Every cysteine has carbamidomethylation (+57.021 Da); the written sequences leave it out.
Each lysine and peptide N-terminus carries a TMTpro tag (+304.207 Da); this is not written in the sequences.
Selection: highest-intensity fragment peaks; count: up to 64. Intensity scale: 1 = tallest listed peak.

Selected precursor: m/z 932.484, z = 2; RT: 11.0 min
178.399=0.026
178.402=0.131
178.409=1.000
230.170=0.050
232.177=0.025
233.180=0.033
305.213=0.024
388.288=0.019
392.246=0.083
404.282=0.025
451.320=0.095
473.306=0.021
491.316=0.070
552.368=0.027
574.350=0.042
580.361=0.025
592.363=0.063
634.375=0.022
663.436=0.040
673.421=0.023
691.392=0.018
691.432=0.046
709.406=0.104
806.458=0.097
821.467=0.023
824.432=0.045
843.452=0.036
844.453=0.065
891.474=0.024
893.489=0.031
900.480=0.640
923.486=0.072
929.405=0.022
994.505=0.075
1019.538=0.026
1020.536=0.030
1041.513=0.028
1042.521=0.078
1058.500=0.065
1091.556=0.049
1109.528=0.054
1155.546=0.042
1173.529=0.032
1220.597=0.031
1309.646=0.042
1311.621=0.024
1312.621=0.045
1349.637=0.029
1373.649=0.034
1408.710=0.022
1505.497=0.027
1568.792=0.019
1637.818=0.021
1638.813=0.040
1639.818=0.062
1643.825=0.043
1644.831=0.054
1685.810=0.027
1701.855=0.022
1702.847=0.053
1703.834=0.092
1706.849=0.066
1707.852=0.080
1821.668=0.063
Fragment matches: 451.320 = y1 +K | 580.361 = y2 +E | 709.406 = y3 +E | 824.432 = y4 +D | 1058.500 = y6 +SM(ox) | 1173.529 = y7 +D | 1373.649 = y9 +TV | 392.246 = b1 +S | 491.316 = b2 +V | 592.363 = b3 +T | 691.432 = b4 +V | 806.458 = b5 +D | 893.489 = b6 +S | 1155.546 = b8 +M(ox)D | 691.392 = y3-H2O | 994.505 = y6-CH4SO | 1109.528 = y7-CH4SO | 1309.646 = y9-CH4SO | 1408.710 = y10-CH4SO | 473.306 = b2-H2O | 574.350 = b3-H2O | 673.421 = b4-H2O | 1091.556 = b8-CH4SO | 1220.597 = b9-CH4SO | 1349.637 = b10-CH4SO | 663.436 = a4 | 900.480 = p-CH4SO^2 | 305.213 = cleaved tag
Sequence: SVTVDSM(ox)DEEK, 0.99
Molecular formula: C65[13C]14H132N14[15N]4O30S
Calculated monoisotopic mass: 1862.9429 Da
Matched intensity: 44%
Cleavages seen: 10 of 10
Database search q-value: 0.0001
Organism: Homo sapiens
Stretches of unproven order: none

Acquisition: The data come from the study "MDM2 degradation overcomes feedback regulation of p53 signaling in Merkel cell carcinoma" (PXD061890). In terms of species, the sample is from Homo sapiens. The proteins underwent trypsin digestion. Acquisition: HCD on Orbitrap Fusion Lumos.